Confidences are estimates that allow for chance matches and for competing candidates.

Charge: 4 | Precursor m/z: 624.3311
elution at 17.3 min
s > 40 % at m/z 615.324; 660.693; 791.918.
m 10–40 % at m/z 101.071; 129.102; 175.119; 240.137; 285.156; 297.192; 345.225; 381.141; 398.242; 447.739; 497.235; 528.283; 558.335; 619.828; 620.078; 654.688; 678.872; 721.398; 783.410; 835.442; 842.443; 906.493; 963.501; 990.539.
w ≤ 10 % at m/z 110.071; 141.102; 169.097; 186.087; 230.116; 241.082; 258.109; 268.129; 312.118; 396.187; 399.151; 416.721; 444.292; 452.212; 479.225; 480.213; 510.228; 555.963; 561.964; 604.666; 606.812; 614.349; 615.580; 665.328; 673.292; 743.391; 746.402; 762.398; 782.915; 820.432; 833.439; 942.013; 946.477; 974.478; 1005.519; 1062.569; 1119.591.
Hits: {"QEASVPAKTPEELQQEELRRR": 0.99}
PTMs: none | Chemical formula: C104H176N34O37 | Precursor mass error: +0.7 ppm | Backbone bonds with an ion: 10 of 20 | Source protein: Protein-export membrane protein SecG (Amuc_0746, B2UQ47) | Observed mass: 2493.295 Da
Annotated peaks: a1 at 101.071, int(PA-28) at 141.102, int(PA) at 169.097, y1 at 175.119, a2 at 230.116, b2-17 at 241.082, b2 at 258.109, int(PAK) at 297.192, b3-17 at 312.118, int(PAKT) at 398.242, b4-17 at 399.151, b9-18^2 at 447.739, b5-18 at 497.235, y12^3 at 528.283, y13^3 at 561.964, y14^3 at 604.666, y9^2 at 614.349, precursor-18^4 at 619.828, precursor-17^4 at 620.078, y16^3 at 660.693, b7-18 at 665.328, y10^2 at 678.872, y11^2 at 743.391, y19^3 at 746.402, y12-18^2 at 782.915, y12-17^2 at 783.410, y12^2 at 791.918, y13-18^2 at 833.439, y13^2 at 842.443, y14^2 at 906.493, y15^2 at 942.013, y16^2 at 990.539

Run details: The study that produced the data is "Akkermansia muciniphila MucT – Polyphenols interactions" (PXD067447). Organism: Akkermansia muciniphila ATCC BAA-835. The sample: strain: MucT (ATCC BAA-835); material: cells; medium: basal medium; treatment: vehicle control; time: 21 h. Enzyme used for proteolysis: trypsin. Fragmentation by HCD; spectra measured on Orbitrap Exploris 480.